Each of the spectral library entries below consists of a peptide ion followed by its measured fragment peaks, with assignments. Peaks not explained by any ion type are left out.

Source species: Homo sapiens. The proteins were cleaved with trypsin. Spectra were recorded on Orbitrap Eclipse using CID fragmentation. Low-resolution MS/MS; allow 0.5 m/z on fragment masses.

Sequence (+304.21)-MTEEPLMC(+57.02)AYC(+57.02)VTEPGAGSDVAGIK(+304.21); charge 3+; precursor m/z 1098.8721
mz 451.33 intens 23 y1
mz 621.43 intens 12 y3
mz 638.53 intens 60 y11^2
mz 684.39 intens 8 b9^2
mz 692.49 intens 10 y4
mz 702.76 intens 7 y12^2
mz 753.55 intens 7 y13^2
mz 765.87 intens 16 b10^2
mz 795.39 intens 12 b4
mz 845.94 intens 13 b11^2
mz 895.51 intens 15 b12^2
mz 937.02 intens 23 b13-H2O^2
mz 946.02 intens 13 b13^2
mz 1001.38 intens 36 b14-H2O^2
mz 1005.47 intens 11 b6
mz 1050.59 intens 15 y8
mz 1078.67 intens 6 b16-H2O^2
mz 1136.58 intens 16 b7
mz 1257.73 intens 8 y11-H2O
mz 1275.72 intens 100 y11
mz 1276.72 intens 30 y11 M+1
mz 1367.64 intens 7 b9
mz 1404.81 intens 6 y12
mz 1422.91 intens 14 b24^2
mz 1530.74 intens 19 b10
mz 1531.70 intens 6 b10 M+1
mz 1789.84 intens 8 b12
Probability correct: 99%